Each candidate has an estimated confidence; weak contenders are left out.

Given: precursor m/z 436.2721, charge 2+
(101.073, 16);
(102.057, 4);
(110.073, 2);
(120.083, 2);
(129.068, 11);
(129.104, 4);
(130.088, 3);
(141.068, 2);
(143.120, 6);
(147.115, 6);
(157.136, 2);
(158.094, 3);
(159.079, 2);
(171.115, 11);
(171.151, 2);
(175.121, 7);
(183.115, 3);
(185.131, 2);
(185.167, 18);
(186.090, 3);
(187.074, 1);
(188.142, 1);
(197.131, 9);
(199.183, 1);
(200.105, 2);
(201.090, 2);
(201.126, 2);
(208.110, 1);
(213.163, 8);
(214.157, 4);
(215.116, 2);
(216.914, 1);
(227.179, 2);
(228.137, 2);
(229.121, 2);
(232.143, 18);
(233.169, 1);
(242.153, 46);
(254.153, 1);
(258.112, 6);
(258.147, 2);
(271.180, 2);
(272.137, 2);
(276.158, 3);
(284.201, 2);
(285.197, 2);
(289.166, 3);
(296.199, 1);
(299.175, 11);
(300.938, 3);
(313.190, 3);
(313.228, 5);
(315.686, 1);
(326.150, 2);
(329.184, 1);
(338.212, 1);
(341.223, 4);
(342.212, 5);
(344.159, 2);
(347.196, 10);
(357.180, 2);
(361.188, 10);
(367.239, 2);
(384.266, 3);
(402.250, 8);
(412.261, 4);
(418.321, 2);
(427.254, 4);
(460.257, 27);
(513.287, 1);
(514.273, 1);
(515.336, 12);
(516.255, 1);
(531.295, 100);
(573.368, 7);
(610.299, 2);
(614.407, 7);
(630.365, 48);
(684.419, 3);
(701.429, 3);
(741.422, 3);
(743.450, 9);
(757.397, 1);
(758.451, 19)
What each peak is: 101.073 -> imm Q, 102.057 -> imm E, 129.104 -> y1-H2O, 130.088 -> y1-NH3, 143.120 -> a2, 147.115 -> y1, 171.115 -> b2, 258.147 -> y2-H2O, 271.180 -> a3, 276.158 -> y2, 299.175 -> b3, 329.184 -> y3-H2O, 342.212 -> y6-H2O^2, 347.196 -> y3, 384.266 -> a4, 412.261 -> b4, 573.368 -> y5, 701.429 -> y6, 741.422 -> y7-NH3, 758.451 -> y7
Best hit: LGQIIAEK
Match probability: 75%
Lower-ranked matches: LGQLIAEK, probability 20%
I/L variants: identical fragment masses.
Likely also present: GALVAVEGR, charge 2, m/z 436.26; its peaks: 129.068 -> b2, 175.121 -> y1, 232.143 -> y2, 242.153 -> b3, 341.223 -> b4, 361.188 -> y3, 460.257 -> y4, 531.295 -> y5, 630.365 -> y6, 743.450 -> y7

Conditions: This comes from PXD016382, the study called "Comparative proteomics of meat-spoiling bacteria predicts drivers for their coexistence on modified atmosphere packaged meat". Sample conditions: material: bacterial cells; medium: meat simulation medium; time: exponential growth phase. Enzymatic digestion was performed using trypsin. The fragmentation method was HCD, and the measurements were made on Q Exactive HF-X.